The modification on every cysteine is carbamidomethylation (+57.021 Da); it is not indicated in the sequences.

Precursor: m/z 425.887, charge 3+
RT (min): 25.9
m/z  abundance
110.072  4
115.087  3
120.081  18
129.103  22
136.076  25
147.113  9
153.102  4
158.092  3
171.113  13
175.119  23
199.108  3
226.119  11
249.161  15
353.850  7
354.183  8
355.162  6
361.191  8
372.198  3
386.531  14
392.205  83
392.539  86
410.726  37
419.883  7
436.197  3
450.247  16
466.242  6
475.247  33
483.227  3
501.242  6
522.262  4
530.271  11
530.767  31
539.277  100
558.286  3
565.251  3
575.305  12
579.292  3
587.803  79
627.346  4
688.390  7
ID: TPQEVRDFQR - 99%
Molecular formula: C54H86N18O18
Theoretical neutral mass: 1274.6367 Da
Cleavages seen: 7 of 9
Protein's organism: Homo sapiens
Observed mass: 1274.639 Da
Ions assigned:
175.12 y1
450.25 y3
361.19 y5 2+
410.73 y6 2+
475.25 y7 2+
539.28 y8 2+
587.80 y9 2+
392.21 y9 3+
199.11 b2
158.09 y1-NH3
466.24 y7-H2O 2+
530.27 y8-H2O 2+
530.77 y8-NH3 2+
579.29 y9-NH3 2+
171.11 a2
419.88 precursor-H2O 3+
226.12 PQ internal
355.16 PQE internal
120.08 imm F
392.54 y9 3+ iso1

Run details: Source organism: Homo sapiens. Peptides were produced with trypsin as the protease. Ion dissociation was performed by HCD.